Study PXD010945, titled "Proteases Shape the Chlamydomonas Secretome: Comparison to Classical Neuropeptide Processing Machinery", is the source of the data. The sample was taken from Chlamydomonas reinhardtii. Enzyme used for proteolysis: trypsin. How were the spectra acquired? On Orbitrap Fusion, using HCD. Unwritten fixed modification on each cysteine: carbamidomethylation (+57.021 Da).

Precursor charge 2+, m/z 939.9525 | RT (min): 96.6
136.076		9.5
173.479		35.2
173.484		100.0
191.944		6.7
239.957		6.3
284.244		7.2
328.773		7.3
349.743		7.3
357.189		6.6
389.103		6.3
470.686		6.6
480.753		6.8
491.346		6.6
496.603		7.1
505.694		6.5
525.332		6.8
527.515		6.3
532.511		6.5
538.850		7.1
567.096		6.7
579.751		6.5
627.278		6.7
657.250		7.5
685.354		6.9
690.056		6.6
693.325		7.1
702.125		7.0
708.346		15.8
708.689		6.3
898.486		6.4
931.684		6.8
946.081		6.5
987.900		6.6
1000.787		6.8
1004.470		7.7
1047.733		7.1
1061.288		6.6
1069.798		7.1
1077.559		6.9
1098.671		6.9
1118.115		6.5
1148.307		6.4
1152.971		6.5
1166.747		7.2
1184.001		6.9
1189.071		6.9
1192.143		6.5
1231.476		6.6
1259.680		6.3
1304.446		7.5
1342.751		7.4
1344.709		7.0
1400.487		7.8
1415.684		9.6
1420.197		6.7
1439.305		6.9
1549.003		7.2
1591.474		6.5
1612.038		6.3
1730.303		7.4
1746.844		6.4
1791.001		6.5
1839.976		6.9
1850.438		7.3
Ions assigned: y12 2+ 708.346, b13 1415.684, imm Y 136.076, y8 1004.470, y5 627.278, y15-H2O 1746.844
Call: GGVYSPSVQYTLYDMAK
Estimated probability: 90%
Modified residues: none
Elemental formula: C85H127N19O27S
Calculated mass: 1877.8870 Da
Precursor error: +1.9 ppm
Matched intensity: 10%
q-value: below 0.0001
Protein: Uricase (CHLRE_12g504950v5, A0A2K3D311)
Location: 218-234
Precursor neutral mass: 1877.890 Da
Order not fixed by the main ion series: G1-S5, P6-Q9, Y10-L12, D14-K17